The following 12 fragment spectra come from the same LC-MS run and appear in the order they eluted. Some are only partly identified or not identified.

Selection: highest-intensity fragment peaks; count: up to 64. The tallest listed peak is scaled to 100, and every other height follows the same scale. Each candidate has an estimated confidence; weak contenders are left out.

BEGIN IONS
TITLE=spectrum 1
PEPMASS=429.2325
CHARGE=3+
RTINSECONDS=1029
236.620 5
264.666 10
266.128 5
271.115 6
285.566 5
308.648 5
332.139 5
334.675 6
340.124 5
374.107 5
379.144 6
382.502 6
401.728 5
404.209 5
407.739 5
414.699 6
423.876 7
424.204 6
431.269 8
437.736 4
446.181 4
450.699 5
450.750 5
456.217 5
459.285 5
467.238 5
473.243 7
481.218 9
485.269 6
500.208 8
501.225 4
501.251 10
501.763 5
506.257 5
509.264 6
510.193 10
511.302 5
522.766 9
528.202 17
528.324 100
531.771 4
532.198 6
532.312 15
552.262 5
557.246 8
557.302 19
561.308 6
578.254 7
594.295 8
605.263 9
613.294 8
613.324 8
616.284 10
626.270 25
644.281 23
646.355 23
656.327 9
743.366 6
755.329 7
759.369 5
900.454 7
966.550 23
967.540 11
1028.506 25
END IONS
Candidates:
1. YHQAGSIPQKR at M+1 (prob. 98%)
Formula: C56H89N19O16
Explained intensity: 37%
Bonds covered: 5 of 10
Measured neutral mass: 1284.676 Da (M+1 peak)
Peak identities: 431.269 y3, 528.324 y4, 264.666 y4^2+, 561.308 y10^2+, 557.246 b5, 644.281 b6, 511.302 y4-NH3, 966.550 y9-H2O, 967.540 y9-NH3, 626.270 b6-H2O, 616.284 a6

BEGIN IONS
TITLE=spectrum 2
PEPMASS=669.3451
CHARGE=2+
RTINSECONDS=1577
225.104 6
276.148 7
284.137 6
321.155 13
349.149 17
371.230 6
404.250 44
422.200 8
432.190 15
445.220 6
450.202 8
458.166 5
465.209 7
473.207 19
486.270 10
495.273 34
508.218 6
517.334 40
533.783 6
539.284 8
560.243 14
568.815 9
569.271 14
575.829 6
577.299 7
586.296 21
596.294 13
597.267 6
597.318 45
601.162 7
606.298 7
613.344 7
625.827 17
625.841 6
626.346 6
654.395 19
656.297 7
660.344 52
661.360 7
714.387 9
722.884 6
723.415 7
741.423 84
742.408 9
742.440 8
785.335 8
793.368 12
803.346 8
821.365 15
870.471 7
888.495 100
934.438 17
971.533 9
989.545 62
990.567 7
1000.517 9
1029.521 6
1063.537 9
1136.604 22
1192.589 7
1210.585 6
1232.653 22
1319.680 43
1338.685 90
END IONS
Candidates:
1. SGGFTFSHIKEK (prob. 99%)
Formula: C61H92N16O18
Precursor mass error: -1.4 ppm
Explained intensity: 64%
Bonds covered: 10 of 11
Measured neutral mass: 1336.676 Da
Peak identities: 404.250 y3, 517.334 y4, 654.395 y5, 741.423 y6, 888.495 y7, 989.545 y8, 495.273 y8^2+, 1136.604 y9, 568.815 y9^2+, 597.318 y10^2+, 625.827 y11^2+, 349.149 b4, 450.202 b5, 597.267 b6, 821.365 b8, 934.438 b9, 596.294 b11^2+, 723.415 y6-H2O, 870.471 y7-H2O, 971.533 y8-H2O, 486.270 y8-H2O^2+, 1232.653 y11-H2O, 432.190 b5-H2O, 803.346 b8-H2O, 321.155 a4, 422.200 a5, 569.271 a6, 660.344 precursor-H2O^2+, 371.230 int IKE

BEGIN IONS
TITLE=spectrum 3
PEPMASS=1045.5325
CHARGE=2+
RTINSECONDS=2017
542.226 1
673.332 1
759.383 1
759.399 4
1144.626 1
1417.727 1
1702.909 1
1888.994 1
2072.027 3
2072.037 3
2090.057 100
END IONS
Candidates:
1. SNWTALSADGSLKPNQTTAK (prob. 90%)
Formula: C89H144N26O32
Precursor mass error: +3.1 ppm
Explained intensity: 94%
Bonds covered: 5 of 19
Measured neutral mass: 2089.050 Da
Peak identities: 759.399 y7, 1144.626 y11, 1417.727 y14, 1702.909 y17, 1888.994 y18, 673.332 b6, 542.226 b5-H2O, 2090.057 precursor

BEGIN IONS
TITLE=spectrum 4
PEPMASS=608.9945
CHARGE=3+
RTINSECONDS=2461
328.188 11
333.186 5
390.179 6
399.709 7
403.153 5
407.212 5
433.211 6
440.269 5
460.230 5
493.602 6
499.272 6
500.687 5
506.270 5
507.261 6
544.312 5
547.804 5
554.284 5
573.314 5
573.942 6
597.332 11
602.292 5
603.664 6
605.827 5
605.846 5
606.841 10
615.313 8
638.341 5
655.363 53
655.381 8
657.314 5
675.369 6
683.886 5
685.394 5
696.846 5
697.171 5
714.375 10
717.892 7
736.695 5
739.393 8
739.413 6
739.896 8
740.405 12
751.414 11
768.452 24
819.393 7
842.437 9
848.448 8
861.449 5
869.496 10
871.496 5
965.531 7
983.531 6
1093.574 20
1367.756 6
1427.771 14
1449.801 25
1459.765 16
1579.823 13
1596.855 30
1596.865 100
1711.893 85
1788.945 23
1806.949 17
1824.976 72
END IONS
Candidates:
1. LDFT[-18.0106]GVVQNTITNHKR (prob. 65%)
2. LD[-18.0106]FTGVVQNTITNHKR (prob. 20%)
Measured neutral mass: 1823.962 Da
Peak identities under the best match: 440.269 y3, 655.363 y5, 328.188 y5^2+, 768.452 y6, 869.496 y7, 983.531 y8, 605.827 y10^2+, 683.886 y12^2+, 1449.801 y13, 1596.865 y14, 1711.893 y15, 615.313 b6, 714.375 b7, 842.437 b8, 638.341 y5-NH3, 751.414 y6-NH3, 965.531 y8-H2O, 1093.574 y9-H2O, 597.332 y10-NH3^2+, 675.369 y12-NH3^2+, 1579.823 y14-NH3, 1824.976 precursor

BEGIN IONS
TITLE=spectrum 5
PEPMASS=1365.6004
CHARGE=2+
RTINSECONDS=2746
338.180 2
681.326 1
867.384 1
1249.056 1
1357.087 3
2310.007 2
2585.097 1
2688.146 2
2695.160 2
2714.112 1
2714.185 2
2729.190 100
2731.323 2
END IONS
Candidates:
1. SFADGLSSGNYTATTQ[+0.9840]NFGEVEDYR (prob. 20%)
2. SFADGLSSGN[+0.9840]YTATTQNFGEVEDYR (prob. 15%)
3. SFADGLSSGNYTATTQN[+0.9840]FGEVEDYR (prob. 10%)
4. SFADGLSSGNYTATTQNFGEVEDYR at M+1 (prob. 5%)
Measured neutral mass: 2729.186 Da
Peak identities under the best match: 338.180 y2, 681.326 y5, 867.384 y7, 2310.007 y21, 1357.087 precursor-NH3^2+

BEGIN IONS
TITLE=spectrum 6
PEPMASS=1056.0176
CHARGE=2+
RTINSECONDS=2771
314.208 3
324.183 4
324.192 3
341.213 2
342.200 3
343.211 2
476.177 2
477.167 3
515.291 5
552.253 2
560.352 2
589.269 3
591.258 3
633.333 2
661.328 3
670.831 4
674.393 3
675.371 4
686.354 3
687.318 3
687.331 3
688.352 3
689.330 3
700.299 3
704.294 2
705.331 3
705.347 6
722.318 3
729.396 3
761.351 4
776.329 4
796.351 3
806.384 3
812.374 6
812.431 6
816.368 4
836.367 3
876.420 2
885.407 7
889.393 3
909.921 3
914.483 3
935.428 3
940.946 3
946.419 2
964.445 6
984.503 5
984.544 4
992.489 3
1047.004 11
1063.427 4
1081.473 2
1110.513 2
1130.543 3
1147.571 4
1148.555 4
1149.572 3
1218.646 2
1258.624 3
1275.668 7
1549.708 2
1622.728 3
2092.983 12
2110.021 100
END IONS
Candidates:
1. Q[+0.9840]LVFSEMGAYATHN[+0.9840]VSNIK (prob. 60%)
2. Q[+0.9840]LVFSEMGAYATHNVSN[+0.9840]IK (prob. 25%)
Measured neutral mass: 2110.021 Da
Peak identities under the best match: 675.371 y6, 812.431 y7, 984.503 y9, 1147.571 y10, 1622.728 y15, 885.407 y16^2+, 342.200 b3, 705.347 b6, 964.445 b9, 776.329 b14^2+, 1130.543 y10-NH3, 1258.624 y12-NH3, 876.420 y16-H2O^2+, 324.192 b3-H2O, 687.331 b6-H2O, 946.419 b9-H2O, 314.208 a3, 1047.004 precursor-H2O^2+

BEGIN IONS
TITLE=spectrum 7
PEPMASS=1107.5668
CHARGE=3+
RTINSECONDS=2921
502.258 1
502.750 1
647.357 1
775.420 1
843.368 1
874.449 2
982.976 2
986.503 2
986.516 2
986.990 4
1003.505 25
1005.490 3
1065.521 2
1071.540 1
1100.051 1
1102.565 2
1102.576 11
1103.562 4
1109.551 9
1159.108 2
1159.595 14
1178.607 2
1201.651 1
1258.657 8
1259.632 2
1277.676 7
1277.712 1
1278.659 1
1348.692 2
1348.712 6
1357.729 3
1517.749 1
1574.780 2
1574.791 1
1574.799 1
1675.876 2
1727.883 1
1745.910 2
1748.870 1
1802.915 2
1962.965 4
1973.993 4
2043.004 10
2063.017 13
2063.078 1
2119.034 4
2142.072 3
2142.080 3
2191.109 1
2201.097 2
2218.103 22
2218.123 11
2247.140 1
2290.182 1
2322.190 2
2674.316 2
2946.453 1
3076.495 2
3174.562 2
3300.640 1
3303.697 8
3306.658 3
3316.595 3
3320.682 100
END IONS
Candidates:
1. QYASANEKTLIVGAQTAGC[+57.0215]VGVVPMQC[+57.0215]LQVK (prob. 90%)
Formula: C142H238N40O45S3
Precursor mass error: +1.8 ppm
Explained intensity: 56%
Bonds covered: 12 of 30
Measured neutral mass: 3319.679 Da
Peak identities: 647.357 y5, 775.420 y6, 1003.505 y8, 502.258 y8^2+, 1102.576 y9, 1201.651 y10, 1258.657 y11, 1357.729 y12, 1517.749 y13, 1574.780 y14, 1574.799 b15, 1675.876 b16, 2063.017 b20, 1159.595 b23^2+, 2674.316 b26, 3174.562 b30, 2201.097 b22-H2O, 3320.682 precursor

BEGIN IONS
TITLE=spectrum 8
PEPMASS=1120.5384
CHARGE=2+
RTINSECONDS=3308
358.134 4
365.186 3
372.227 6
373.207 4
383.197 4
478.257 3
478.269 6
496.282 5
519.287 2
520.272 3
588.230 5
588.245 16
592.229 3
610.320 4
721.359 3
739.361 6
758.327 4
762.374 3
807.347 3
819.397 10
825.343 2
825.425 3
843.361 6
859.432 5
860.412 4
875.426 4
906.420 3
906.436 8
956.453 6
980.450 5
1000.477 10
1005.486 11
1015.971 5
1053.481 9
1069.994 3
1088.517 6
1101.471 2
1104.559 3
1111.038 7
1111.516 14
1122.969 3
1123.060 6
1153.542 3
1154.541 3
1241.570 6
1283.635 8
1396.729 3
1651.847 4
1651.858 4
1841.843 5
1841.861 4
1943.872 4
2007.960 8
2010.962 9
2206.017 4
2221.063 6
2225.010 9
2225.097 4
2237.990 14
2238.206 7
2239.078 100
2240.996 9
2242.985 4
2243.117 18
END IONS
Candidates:
1. MVNENPSALYLFDQELAQ[+0.9840]R at M+1 (prob. 55%)
Measured neutral mass: 2239.062 Da (M+1 peak)
Peak identities: 860.412 y7, 1283.635 y10, 1396.729 y11, 1651.847 y14, 588.245 b5, 843.361 b8, 956.453 b9, 825.343 b8-H2O, 1111.038 precursor-H2O^2+, 1111.516 precursor-NH3^2+, 2239.078 precursor

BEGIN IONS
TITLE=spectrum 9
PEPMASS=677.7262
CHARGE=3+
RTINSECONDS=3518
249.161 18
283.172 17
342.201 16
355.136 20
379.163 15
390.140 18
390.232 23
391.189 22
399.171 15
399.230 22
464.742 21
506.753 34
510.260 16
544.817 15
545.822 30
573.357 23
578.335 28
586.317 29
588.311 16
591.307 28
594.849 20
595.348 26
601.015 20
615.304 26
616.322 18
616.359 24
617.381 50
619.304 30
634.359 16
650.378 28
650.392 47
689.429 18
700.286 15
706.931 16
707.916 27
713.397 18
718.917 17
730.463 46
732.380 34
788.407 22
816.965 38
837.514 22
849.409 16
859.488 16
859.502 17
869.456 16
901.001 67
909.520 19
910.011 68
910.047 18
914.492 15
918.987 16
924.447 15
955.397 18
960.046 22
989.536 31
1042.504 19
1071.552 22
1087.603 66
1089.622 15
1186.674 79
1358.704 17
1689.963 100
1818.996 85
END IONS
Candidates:
1. LVQ[+0.9840]GGYIIVVEEIGKGISR (prob. 60%)
2. LVQGGYIIVVEEIGKGISR at M+1 (prob. 35%)
Measured neutral mass: 2030.157 Da
Peak identities under the best match: 617.381 y6, 730.463 y7, 859.502 y8, 1087.603 y10, 1186.674 y11, 650.392 y12^2+, 706.931 y13^2+, 816.965 y15^2+, 1689.963 y16, 1818.996 y17, 910.011 y17^2+, 342.201 b3, 399.230 b4, 619.304 b6, 732.380 b7, 901.001 y17-H2O^2+

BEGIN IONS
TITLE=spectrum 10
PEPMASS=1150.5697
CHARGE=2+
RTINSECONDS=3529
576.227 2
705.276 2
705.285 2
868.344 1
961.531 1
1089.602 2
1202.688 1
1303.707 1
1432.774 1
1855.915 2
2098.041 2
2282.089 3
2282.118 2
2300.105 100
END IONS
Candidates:
1. SDLEMQ[+0.9840]YETLQEELMALKK (prob. 90%)
Formula: C99H162N22O36S2
Precursor mass error: +12.4 ppm
Explained intensity: 95%
Bonds covered: 9 of 18
Measured neutral mass: 2299.125 Da
Peak identities: 961.531 y8, 1089.602 y9, 1202.688 y10, 1303.707 y11, 1432.774 y12, 1855.915 y15, 2098.041 y17, 576.227 b5, 705.276 b6, 868.344 b7, 2300.105 precursor

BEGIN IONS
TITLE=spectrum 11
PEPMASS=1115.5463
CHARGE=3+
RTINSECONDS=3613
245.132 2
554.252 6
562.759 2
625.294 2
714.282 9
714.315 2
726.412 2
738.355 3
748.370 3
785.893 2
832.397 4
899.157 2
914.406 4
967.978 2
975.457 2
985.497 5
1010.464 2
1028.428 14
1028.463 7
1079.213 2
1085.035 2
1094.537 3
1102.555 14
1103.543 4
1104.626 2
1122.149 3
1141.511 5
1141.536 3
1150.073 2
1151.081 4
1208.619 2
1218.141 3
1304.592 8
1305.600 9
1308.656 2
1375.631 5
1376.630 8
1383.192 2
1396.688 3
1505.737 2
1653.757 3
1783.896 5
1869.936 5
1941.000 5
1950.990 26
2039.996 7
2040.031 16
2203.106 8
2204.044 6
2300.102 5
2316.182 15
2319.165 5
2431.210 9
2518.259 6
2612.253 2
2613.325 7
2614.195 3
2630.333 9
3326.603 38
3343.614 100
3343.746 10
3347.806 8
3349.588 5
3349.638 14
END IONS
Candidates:
1. LTFN[+0.9840]GDLAHLINSPSTTSVAYLNSLC[+57.0215]TDYR (prob. 50%)
2. LTFNGDLAHLIN[+0.9840]SPSTTSVAYLNSLC[+57.0215]TDYR (prob. 15%)
3. LTFNGDLAHLINSPSTTSVAYLNSLC[+57.0215]TDYR at M+1 (prob. 5%)
Measured neutral mass: 3343.617 Da
Peak identities under the best match: 554.252 y4, 714.282 y5, 914.406 y7, 1028.463 y8, 1141.536 y9, 1304.592 y10, 1375.631 y11, 1783.896 b17, 985.497 b19^2+, 2204.044 b21, 1102.555 b21^2+, 2431.210 b23, 2518.259 b24, 562.759 y9-NH3^2+, 2300.102 b22-NH3, 1150.073 b22-H2O^2+, 2613.325 b25-H2O, 1305.600 y10 isotope

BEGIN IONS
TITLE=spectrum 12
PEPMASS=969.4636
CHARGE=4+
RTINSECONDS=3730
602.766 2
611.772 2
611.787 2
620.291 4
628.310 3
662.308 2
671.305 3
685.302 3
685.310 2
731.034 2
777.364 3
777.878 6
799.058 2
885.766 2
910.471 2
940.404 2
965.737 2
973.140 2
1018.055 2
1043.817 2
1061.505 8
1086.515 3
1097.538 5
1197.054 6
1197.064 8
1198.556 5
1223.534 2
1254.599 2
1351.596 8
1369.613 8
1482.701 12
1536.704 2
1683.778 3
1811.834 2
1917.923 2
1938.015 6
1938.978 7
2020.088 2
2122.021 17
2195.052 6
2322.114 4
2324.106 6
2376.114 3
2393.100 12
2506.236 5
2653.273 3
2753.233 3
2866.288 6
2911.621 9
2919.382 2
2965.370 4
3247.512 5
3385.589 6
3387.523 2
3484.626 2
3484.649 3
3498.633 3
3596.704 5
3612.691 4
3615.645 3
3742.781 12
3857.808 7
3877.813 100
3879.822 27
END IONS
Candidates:
1. YVDLHNESYTFLAEAGEEHDRFEIVYKPELFN (prob. 90%)
Formula: C178H252N42O56
Precursor mass error: +2.3 ppm
Explained intensity: 36%
Bonds covered: 12 of 31
Measured neutral mass: 3873.825 Da
Peak identities: 910.471 y7, 2122.021 y17, 1061.505 y17^2+, 2322.114 y19, 2393.100 y20, 1197.064 y20^2+, 2506.236 y21, 2653.273 y22, 973.140 y24^3+, 3247.512 y27, 3612.691 y30, 628.310 b5, 611.772 b10^2+, 1369.613 b11, 685.310 b11^2+, 1482.701 b12, 777.364 b13^2+, 2753.233 b23, 2866.288 b24, 2965.370 b25, 3742.781 b31, 1917.923 y15-H2O, 2376.114 y20-NH3, 1683.778 y28-H2O^2+, 940.404 b8-H2O, 602.766 b10-H2O^2+, 1351.596 b11-H2O, 1536.704 b13-NH3

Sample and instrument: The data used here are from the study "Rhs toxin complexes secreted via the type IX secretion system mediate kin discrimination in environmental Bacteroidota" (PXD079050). The sample comes from Chryseobacterium nematophagum. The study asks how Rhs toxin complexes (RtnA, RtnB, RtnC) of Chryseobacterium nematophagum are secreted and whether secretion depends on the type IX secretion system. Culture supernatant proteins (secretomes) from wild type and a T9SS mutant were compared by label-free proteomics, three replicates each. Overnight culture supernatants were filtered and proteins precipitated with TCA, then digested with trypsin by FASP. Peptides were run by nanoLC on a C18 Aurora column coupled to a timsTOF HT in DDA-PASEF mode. The sample: material: culture supernatant (secreted proteins); genotype: wild type; time: overnight culture; extract: TCA precipitation. Proteolytic enzyme: trypsin. Data acquired on timsTOF HT.